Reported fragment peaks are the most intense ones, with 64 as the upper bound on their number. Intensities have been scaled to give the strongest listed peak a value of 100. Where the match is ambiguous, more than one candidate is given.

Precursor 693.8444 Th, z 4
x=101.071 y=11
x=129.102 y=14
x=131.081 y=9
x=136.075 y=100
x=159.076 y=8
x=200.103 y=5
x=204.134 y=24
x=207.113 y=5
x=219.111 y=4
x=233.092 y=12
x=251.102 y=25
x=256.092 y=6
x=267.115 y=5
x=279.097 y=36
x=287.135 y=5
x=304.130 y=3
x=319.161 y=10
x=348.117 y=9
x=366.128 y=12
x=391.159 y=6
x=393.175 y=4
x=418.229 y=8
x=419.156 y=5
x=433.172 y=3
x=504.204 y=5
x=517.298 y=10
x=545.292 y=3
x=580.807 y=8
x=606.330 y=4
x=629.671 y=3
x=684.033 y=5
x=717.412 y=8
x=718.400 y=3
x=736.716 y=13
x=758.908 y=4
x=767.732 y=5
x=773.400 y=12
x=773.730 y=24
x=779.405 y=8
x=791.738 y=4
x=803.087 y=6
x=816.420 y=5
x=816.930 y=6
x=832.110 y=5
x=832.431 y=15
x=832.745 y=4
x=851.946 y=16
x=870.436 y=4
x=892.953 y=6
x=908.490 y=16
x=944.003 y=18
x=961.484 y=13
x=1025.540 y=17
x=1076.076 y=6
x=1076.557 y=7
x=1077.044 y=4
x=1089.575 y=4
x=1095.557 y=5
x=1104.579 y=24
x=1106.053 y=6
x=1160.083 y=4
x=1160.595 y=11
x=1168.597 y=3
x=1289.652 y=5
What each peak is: 204.134 -> y2, 319.161 -> y3, 418.229 -> y4, 517.298 -> y5, 717.412 -> y7, 832.431 -> y8, 961.484 -> y9, 1089.575 -> y10, 545.292 -> y10++, 1160.595 -> y11, 580.807 -> y11++, 1289.652 -> y12, 758.908 -> y14++, 816.420 -> y15++, 851.946 -> y16++, 908.490 -> y17++, 944.003 -> y18++, 629.671 -> y18+++, 1025.540 -> y19++, 684.033 -> y19+++, 1076.076 -> y20++, 1104.579 -> y21++, 736.716 -> y21+++, 1168.597 -> y22++, 779.405 -> y22+++, 803.087 -> y23+++, 870.436 -> y25+++, 279.097 -> b2, 366.128 -> b3, 129.102 -> y1-H2O, 1095.557 -> y21-H2O++, 1160.083 -> y22-NH3++, 348.117 -> b3-H2O, 419.156 -> b4-H2O, 251.102 -> a2, 131.081 -> internal-SA-CO, 159.076 -> internal-SA, 200.103 -> internal-AQ, 287.135 -> internal-SAQ, 393.175 -> internal-GTYA, 101.071 -> Q immonium, 136.075 -> Y immonium
Call: YDSAQGTYALADKVEAKEDSIVVDGK, probability 99%
Chemical formula: C120H190N30O45
Monoisotopic mass: 2771.3501 Da
Share of listed intensity explained: 79%
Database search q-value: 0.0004
Taxon: Eubacterium maltosivorans
Neutral mass: 2771.348 Da
Residues the ladder does not order: K13-V14, S20-I21, G25-K26

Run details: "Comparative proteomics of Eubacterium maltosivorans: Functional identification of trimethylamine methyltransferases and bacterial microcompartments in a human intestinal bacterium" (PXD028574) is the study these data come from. The sample analysed here came from Eubacterium maltosivorans. The digest was prepared with trypsin. Spectra were acquired by HCD fragmentation; the instrument was Orbitrap Exploris 480.